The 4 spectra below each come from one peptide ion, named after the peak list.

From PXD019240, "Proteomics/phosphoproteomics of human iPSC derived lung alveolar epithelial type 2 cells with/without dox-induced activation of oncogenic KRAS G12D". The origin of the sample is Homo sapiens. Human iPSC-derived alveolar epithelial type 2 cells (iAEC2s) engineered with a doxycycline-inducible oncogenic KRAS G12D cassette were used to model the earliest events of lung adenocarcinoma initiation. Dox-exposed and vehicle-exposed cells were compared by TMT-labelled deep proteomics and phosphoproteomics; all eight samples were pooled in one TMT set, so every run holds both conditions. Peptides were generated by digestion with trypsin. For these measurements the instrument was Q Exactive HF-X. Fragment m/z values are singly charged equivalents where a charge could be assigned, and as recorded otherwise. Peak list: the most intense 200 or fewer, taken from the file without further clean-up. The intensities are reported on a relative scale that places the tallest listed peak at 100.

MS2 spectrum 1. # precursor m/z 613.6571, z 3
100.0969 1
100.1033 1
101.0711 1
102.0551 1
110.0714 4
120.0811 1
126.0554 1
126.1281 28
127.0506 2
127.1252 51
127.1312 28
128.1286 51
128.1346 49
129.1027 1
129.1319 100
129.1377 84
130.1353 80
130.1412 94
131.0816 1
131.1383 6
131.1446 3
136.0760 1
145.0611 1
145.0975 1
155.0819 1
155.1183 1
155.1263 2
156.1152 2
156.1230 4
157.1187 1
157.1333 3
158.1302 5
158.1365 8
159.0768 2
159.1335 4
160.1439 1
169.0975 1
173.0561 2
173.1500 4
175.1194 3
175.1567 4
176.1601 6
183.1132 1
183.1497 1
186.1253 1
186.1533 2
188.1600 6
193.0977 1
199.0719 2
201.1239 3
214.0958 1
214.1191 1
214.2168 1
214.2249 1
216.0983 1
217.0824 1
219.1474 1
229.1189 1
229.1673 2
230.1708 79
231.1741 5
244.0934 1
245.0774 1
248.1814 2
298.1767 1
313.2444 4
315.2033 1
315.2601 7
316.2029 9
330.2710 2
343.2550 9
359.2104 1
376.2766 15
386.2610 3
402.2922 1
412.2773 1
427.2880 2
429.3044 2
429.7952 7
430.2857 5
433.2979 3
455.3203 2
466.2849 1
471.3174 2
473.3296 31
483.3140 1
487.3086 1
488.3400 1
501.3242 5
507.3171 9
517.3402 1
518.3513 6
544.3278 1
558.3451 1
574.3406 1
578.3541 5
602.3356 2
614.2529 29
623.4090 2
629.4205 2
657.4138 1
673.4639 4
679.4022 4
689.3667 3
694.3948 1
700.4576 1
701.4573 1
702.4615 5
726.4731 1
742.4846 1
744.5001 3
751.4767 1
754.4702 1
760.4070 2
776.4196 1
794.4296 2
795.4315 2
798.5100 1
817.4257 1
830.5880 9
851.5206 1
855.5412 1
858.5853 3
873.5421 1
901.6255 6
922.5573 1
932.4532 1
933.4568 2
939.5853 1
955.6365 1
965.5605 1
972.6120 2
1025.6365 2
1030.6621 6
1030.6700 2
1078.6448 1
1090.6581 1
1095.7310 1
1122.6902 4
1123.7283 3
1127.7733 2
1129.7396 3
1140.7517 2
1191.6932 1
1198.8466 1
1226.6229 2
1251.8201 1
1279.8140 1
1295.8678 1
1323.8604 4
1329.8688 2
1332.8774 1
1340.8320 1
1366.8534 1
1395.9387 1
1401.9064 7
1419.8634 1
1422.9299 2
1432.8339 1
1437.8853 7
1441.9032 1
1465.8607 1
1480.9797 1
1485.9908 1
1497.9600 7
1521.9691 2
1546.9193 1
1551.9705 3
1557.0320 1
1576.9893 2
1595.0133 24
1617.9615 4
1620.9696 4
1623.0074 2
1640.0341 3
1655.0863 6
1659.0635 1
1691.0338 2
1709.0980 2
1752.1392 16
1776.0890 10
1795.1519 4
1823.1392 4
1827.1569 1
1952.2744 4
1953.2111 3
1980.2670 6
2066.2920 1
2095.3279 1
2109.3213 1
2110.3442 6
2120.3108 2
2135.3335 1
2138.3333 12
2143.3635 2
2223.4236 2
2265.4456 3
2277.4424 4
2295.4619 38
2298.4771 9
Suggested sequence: GDASK(tmt)EDIDTAMK(tmt) (probable)
Calculated monoisotopic mass: 1837.9497 Da
Bonds covered: 9 of 12
Observed mass: 1837.949 Da
Residues whose order the peaks leave open: G1-D2, S4-E6
Fragment ions: 102.06 (imm E), 126.13 (reporter), 127.13 (reporter), 127.13 (reporter), 128.13 (reporter), 128.13 (reporter), 129.13 (reporter), 129.14 (reporter), 130.14 (reporter), 130.14 (reporter), 131.14 (reporter), 131.14 (reporter), 145.06 (a2), 173.06 (b2), 216.10 (a3), 230.17 (intact tag), 231.17 (intact tag M+1), 244.09 (b3), 376.28 (y1), 507.32 (y2), 578.35 (y3), 679.40 (y4), 776.42 (y5-18), 794.43 (y5), 817.43 (b6), 932.45 (b7)

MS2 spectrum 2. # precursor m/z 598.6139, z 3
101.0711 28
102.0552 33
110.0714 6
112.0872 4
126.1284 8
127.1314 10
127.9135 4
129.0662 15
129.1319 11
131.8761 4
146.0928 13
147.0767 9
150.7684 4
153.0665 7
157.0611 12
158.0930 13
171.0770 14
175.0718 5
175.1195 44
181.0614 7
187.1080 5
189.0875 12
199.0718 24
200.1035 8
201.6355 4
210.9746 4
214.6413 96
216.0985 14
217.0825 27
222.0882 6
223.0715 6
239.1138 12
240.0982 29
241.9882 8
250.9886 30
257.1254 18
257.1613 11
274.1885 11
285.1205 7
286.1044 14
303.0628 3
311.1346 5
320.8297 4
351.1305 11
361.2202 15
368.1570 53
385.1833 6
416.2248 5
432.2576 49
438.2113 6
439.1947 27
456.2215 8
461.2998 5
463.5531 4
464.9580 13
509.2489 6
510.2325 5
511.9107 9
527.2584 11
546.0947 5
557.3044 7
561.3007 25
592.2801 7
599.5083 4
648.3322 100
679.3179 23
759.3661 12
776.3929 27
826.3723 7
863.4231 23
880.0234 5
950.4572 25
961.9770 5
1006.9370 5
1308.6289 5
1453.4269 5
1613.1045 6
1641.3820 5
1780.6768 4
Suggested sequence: QQQAATSESSQSEASVR (confident)
Calculated monoisotopic mass: 1792.8187 Da
Bonds covered: 13 of 16
Observed mass: 1792.820 Da
Residues whose order the peaks leave open: T6-E8
Fragment ions: 101.07 (a1), 102.06 (imm E), 112.09 (imm R-17), 126.13 (reporter), 127.13 (reporter), 129.13 (reporter), 147.08 (SS-28 internal), 157.06 (SS-18 internal), 158.09 (y1-17), 171.08 (TS-18 internal), 175.07 (SS internal), 175.12 (y1), 187.11 (SV internal), 189.09 (TS internal), 199.07 (SE-18 internal), 200.10 (QA internal), 216.10 (SQ internal), 217.08 (SE internal), 239.11 (b2-18), 240.10 (b2-17), 257.13 (b2), 257.16 (y2-17), 274.19 (y2), 361.22 (y3), 368.16 (b3-17), 385.18 (b3), 432.26 (y4), 438.21 (b4-18), 439.19 (b4-17), 456.22 (b4), 509.25 (b5-18), 510.23 (b5-17), 527.26 (b5), 561.30 (y5), 648.33 (y6), 759.37 (y7-17), 776.39 (y7), 826.37 (b8-18), 863.42 (y8), 950.46 (y9)

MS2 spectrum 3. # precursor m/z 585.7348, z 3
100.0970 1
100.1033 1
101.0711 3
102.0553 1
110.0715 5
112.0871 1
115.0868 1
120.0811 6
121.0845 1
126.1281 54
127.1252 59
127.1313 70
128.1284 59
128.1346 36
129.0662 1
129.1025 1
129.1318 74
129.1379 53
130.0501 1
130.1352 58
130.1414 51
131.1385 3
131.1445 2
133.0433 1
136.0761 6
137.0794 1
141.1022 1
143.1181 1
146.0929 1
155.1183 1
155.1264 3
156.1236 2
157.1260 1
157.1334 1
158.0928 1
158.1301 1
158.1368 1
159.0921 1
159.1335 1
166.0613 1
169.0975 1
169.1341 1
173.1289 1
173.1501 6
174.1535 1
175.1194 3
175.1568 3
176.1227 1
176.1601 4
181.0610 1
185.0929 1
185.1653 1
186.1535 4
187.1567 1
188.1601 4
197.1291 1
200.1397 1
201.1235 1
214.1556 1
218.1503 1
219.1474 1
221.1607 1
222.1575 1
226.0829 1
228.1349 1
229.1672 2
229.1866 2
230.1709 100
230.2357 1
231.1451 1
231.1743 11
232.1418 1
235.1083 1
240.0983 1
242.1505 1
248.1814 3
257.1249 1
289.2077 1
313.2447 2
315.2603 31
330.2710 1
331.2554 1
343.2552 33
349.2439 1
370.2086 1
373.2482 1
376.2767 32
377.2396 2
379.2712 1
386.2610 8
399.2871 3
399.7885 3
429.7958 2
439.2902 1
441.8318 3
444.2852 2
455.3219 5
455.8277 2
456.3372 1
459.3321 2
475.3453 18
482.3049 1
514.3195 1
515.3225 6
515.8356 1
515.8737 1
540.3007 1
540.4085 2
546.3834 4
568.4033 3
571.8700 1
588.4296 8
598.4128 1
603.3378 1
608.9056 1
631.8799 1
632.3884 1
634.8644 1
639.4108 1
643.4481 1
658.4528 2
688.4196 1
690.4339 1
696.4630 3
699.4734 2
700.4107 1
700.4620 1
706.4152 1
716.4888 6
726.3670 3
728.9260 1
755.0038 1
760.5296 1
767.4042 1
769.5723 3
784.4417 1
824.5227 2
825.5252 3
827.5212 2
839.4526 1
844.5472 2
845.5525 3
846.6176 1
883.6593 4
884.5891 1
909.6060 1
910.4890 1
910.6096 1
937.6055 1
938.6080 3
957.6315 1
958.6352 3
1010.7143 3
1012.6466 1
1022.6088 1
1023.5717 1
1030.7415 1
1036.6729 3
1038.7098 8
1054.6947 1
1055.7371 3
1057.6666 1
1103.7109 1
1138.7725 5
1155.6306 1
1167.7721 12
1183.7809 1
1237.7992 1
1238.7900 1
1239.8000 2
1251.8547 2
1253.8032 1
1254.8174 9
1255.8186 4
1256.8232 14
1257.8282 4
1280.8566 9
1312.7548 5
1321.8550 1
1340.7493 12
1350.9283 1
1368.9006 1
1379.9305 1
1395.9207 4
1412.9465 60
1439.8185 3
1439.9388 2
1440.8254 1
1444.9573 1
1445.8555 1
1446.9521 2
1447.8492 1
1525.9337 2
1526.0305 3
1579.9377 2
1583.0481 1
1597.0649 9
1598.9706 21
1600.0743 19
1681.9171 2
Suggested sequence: (tmt)-IPK(tmt)IQQLVK(tmt) picked at isotope +1 (confident)
Calculated monoisotopic mass: 1753.1798 Da
Bonds covered: 7 of 8
Observed mass: 1754.183 Da (M+1 peak)
Residues whose order the peaks leave open: P2-K3
Fragment ions: 101.07 (imm Q), 126.13 (reporter), 127.13 (reporter), 127.13 (reporter), 128.13 (reporter), 128.13 (reporter), 129.13 (reporter), 129.14 (reporter), 130.14 (reporter), 130.14 (reporter), 131.14 (reporter), 131.14 (reporter), 230.17 (intact tag), 231.17 (intact tag M+1), 315.26 (a1), 343.26 (b1), 370.21 (IQQ internal), 376.28 (y1), 399.29 (b3^2), 399.79 (b3^2 M+1), 475.35 (y2), 568.40 (PK(tmt)I internal), 588.43 (y3), 696.46 (PK(tmt)IQ internal), 716.49 (y4), 769.57 (a3), 824.52 (PK(tmt)IQQ internal), 825.53 (PK(tmt)IQQ internal M+1), 827.52 (y5-17), 844.55 (y5), 845.55 (y5 M+1), 937.61 (PK(tmt)IQQL internal), 938.61 (PK(tmt)IQQL internal M+1), 957.63 (y6), 958.64 (y6 M+1), 1010.71 (a5), 1038.71 (b5)

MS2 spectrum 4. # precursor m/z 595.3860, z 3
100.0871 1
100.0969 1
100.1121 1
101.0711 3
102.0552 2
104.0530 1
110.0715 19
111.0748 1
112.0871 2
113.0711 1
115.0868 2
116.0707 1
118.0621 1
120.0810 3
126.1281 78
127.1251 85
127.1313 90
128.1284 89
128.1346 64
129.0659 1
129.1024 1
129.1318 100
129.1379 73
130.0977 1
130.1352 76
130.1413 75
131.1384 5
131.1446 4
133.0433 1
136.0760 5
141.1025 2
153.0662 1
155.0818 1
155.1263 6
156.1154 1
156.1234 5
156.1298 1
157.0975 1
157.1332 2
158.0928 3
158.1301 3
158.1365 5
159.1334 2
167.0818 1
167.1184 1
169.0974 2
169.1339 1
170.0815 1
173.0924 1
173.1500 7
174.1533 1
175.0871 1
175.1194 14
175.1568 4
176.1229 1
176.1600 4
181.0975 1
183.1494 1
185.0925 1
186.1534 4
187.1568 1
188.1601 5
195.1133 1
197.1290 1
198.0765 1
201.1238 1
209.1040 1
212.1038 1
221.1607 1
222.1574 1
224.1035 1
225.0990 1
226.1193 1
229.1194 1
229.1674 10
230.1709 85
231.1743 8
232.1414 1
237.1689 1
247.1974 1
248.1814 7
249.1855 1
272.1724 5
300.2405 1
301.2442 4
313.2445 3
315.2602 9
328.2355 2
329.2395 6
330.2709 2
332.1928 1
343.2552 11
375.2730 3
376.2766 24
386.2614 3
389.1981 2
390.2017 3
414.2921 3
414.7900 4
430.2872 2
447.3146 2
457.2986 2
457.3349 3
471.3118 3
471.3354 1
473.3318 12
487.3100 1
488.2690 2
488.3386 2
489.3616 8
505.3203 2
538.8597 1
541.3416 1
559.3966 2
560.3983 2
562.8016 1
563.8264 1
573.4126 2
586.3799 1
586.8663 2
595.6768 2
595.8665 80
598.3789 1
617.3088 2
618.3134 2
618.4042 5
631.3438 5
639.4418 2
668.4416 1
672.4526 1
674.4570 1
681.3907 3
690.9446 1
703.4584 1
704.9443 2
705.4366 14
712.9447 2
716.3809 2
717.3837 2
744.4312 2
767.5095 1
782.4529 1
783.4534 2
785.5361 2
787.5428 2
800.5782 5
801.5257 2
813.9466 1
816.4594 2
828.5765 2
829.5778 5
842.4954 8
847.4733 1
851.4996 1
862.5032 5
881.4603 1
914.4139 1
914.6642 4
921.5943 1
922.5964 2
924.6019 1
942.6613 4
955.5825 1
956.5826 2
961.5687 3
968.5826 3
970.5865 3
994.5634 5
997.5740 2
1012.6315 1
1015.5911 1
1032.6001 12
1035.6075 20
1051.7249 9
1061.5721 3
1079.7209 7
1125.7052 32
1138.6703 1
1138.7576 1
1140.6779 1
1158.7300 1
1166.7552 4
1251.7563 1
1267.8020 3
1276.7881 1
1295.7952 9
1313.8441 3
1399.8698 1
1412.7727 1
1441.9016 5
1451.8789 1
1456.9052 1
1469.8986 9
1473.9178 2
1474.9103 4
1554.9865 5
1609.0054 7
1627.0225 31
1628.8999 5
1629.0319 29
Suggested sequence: (tmt)-LQK(tmt)LHSEIK(tmt) picked at isotope +1 (confident)
Calculated monoisotopic mass: 1782.1336 Da
Bonds covered: 8 of 8
Observed mass: 1783.136 Da (M+1 peak)
Residues whose order the peaks leave open: none
Fragment ions: 101.07 (imm Q), 102.06 (imm E), 110.07 (imm H), 111.07 (imm H M+1), 126.13 (reporter), 127.13 (reporter), 127.13 (reporter), 128.13 (reporter), 128.13 (reporter), 129.13 (reporter), 129.14 (reporter), 130.14 (reporter), 130.14 (reporter), 131.14 (reporter), 131.14 (reporter), 230.17 (intact tag), 231.17 (intact tag M+1), 315.26 (a1), 343.26 (b1), 376.28 (y1), 414.79 (b3^2), 471.31 (b2), 471.34 (b4^2), 489.36 (y2), 618.40 (y3), 705.44 (y4), 800.58 (a3), 828.58 (b3), 829.58 (b3 M+1), 842.50 (y5), 955.58 (y6), 956.58 (y6 M+1), 1276.79 (b7-18)